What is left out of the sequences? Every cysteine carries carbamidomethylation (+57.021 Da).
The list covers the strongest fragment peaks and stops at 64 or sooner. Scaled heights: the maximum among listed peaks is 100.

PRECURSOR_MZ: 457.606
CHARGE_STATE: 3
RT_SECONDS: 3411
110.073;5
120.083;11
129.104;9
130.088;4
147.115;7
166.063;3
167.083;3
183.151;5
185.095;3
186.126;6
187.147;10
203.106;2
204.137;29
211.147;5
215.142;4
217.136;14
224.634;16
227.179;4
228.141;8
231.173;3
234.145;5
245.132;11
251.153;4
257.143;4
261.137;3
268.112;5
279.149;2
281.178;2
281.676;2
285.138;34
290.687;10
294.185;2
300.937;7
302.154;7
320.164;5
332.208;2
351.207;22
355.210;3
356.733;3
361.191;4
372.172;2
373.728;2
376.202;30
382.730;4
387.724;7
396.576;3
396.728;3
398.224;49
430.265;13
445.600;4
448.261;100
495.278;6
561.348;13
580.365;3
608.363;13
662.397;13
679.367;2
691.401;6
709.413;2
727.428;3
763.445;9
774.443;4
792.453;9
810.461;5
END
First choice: FHLPITTLPFGK (almost certain, 99%)
Elemental formula: C68H103N15O15; Calculated monoisotopic mass: 1369.7758 Da; Share of listed intensity explained: 75%; Residues whose order the peaks leave open: F1-H2
Ion assignments: immonium H (110.07); immonium F (120.08); y1-H2O (129.10); y1-NH3 (130.09); y1 (147.12); int(LP-CO) (183.15); int(TT-H2O) (185.10); y2-H2O (186.13); int(IT-CO) (187.15); int(TT) (203.11); y2 (204.14); int(LP) (211.15); int(IT) (215.14); int(PF-CO) (217.14); y4 2+ (224.63); int(PF) (245.13); int(HL) (251.15); a2 (257.14); y5 2+ (281.18); b2 (285.14); int(PFG) (302.15); y3 (351.21); b6 2+ (355.21); b7-H2O 2+ (396.73); b3 (398.22); y4 (448.26); b4 (495.28); y5 (561.35); a5 (580.37); b5 (608.36); y6 (662.40); b6-H2O (691.40); b6 (709.41); y7 (763.45); b7-H2O (792.45); b7 (810.46)

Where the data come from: Conditions of this sample: material: bacterial cells; medium: meat simulation medium; time: exponential growth phase. For digestion, trypsin was used. Acquisition: HCD on Q Exactive HF-X.